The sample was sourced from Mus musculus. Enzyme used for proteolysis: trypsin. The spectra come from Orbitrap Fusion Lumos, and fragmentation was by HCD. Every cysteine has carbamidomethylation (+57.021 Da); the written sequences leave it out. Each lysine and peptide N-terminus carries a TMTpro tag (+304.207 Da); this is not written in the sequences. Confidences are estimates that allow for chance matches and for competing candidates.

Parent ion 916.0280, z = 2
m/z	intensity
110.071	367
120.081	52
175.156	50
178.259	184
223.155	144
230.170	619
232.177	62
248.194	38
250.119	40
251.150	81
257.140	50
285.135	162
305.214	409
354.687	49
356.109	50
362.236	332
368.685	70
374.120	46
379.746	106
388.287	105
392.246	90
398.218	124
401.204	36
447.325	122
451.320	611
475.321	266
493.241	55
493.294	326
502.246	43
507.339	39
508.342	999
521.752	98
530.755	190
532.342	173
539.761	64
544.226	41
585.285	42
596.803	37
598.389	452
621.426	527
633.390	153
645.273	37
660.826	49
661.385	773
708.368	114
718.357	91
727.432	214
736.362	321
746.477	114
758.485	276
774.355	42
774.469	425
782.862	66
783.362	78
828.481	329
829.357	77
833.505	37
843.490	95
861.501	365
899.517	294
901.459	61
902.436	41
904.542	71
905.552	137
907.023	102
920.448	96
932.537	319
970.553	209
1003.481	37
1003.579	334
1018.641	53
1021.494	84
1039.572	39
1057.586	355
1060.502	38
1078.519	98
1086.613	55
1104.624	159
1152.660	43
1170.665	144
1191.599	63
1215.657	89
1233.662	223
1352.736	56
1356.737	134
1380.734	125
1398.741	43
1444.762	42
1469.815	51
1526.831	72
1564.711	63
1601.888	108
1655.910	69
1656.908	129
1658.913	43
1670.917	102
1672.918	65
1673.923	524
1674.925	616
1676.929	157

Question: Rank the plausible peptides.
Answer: GLGEISAATEFK
How sure: near certain

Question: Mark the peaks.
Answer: [(661.385, "b4"), (451.320, "y1"), (598.389, "y2"), (774.469, "b5"), (305.214, "cleaved tag"), (861.501, "b6"), (1057.586, "y7"), (1003.579, "b8"), (362.236, "b1"), (828.481, "y4"), (932.537, "b7"), (899.517, "y5"), (475.321, "b2"), (1233.662, "b10"), (727.432, "y3"), (970.553, "y6"), (532.342, "b3"), (1104.624, "b9"), (633.390, "a4"), (1170.665, "y8"), (1356.737, "y10"), (1380.734, "b11"), (447.325, "a2"), (746.477, "a5"), (907.023, "prec-H2O^2"), (843.490, "b6-H2O"), (1215.657, "b10-H2O"), (904.542, "a7"), (1352.736, "a11"), (1086.613, "b9-H2O"), (120.081, "Imm-F"), (1469.815, "y11"), (1152.660, "y8-H2O"), (1039.572, "y7-H2O"), (833.505, "a6"), (401.204, "internal EISA")]